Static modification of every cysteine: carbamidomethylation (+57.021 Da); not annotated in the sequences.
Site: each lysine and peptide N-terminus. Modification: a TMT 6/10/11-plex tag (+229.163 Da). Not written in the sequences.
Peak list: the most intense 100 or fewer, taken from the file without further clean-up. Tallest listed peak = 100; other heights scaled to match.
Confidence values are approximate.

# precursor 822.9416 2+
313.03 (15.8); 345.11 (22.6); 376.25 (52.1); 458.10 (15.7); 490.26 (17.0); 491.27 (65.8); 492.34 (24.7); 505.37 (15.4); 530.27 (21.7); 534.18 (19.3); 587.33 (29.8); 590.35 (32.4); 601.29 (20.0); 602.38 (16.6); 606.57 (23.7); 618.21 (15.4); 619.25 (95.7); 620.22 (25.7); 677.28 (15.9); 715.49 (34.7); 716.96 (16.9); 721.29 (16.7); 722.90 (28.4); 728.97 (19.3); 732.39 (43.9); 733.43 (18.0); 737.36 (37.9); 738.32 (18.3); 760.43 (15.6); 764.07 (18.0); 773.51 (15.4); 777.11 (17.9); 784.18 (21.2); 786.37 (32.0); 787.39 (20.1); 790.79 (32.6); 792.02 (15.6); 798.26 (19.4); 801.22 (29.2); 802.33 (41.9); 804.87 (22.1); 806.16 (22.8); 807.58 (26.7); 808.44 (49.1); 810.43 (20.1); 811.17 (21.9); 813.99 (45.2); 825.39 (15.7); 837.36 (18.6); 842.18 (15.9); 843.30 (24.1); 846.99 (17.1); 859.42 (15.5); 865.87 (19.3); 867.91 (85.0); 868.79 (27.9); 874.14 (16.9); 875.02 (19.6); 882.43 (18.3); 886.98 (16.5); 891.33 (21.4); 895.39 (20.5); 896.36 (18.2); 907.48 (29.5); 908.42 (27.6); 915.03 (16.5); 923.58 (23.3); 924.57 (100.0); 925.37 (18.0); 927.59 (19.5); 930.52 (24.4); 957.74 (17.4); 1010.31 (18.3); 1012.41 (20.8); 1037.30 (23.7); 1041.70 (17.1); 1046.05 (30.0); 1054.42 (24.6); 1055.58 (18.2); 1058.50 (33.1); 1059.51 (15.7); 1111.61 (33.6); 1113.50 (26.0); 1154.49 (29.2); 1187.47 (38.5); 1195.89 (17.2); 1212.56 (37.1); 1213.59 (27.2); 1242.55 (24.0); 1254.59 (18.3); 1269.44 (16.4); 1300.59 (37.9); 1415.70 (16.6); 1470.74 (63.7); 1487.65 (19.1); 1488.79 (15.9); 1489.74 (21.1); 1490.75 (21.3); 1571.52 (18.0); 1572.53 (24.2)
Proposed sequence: DIEQSPLVMLDR
Estimated confidence: confident
Modified residues: only the fixed ones | Share of listed intensity explained: 21% | Bond coverage: 8 of 11 | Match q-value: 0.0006 | Observed mass: 1643.869 Da
Interpreted peaks: 345.11 = b1; 458.10 = b2; 534.18 = y4; 587.33 = b3; 715.49 = b4; 802.33 = b5; 813.99 = precursor-H2O^2; 825.39 = y7-H2O; 843.30 = y7; 882.43 = b6-NH3; 930.52 = y8; 1058.50 = y9; 1059.51 = y9 iso1; 1111.61 = b8; 1187.47 = y10; 1242.55 = b9; 1300.59 = y11; 1470.74 = b11

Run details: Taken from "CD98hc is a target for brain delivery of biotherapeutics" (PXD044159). Organism(s): Homo sapiens. The digestion used trypsin. The instrument in this experiment was Orbitrap Fusion; ions were fragmented by CID. MS2 resolution: low (0.5 m/z tolerance).